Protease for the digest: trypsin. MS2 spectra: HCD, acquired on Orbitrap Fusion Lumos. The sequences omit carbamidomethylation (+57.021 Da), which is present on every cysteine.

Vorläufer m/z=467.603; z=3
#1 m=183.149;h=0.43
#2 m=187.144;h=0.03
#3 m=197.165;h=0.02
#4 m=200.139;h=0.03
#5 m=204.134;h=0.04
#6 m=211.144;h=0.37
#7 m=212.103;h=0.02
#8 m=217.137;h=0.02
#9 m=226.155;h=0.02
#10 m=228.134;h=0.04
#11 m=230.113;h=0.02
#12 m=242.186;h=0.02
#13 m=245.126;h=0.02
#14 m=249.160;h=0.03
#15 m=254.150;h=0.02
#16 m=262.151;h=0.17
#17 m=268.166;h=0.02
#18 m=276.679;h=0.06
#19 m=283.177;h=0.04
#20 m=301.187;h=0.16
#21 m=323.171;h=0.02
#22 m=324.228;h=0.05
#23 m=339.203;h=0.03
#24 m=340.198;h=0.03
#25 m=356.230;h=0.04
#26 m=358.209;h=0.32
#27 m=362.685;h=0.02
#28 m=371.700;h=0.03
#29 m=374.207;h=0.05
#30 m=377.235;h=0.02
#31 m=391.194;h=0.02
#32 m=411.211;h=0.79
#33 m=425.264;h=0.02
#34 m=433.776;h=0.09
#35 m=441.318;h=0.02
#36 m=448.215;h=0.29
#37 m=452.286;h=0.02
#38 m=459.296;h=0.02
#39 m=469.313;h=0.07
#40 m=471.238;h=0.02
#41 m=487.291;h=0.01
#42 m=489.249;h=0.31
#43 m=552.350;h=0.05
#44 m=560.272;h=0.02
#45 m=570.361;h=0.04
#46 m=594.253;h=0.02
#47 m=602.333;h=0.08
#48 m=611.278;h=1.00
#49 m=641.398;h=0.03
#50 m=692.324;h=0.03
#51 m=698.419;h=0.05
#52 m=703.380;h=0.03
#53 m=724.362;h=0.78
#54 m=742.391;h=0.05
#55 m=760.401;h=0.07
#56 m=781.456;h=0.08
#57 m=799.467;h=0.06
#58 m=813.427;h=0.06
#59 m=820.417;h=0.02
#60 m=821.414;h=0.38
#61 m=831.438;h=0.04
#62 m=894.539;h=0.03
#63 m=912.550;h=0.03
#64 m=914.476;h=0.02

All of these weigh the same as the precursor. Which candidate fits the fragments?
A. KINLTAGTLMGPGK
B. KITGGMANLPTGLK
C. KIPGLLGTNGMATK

Option A.

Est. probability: 99%
Fragment assignments: 204.134 = y_2+; 212.103 = int. GPG; 226.155 = b_4-H2O++; 230.113 = int. TAG; 242.186 = b_2+; 245.126 = y_5++; 276.679 = b_5-H2O++; 283.177 = y_3-H2O+; 301.187 = y_3+; 339.203 = b_3-NH3+; 340.198 = y_4-H2O+; 356.230 = b_3+; 358.209 = y_4+; 371.700 = y_8-H2O++; 441.318 = a_4+; 452.286 = b_4-NH3+; 469.313 = b_4+; 489.249 = y_5+; 552.350 = b_5-H2O+; 570.361 = b_5+; 602.333 = y_6+; 641.398 = b_6+; 698.419 = b_7+; 703.380 = y_7+; 742.391 = y_8-H2O+; 760.401 = y_8+; 781.456 = b_8-H2O+; 799.467 = b_8+; 813.427 = y_9-H2O+; 831.438 = y_9+; 894.539 = b_9-H2O+; 912.550 = b_9+; 914.476 = y_10-H2O+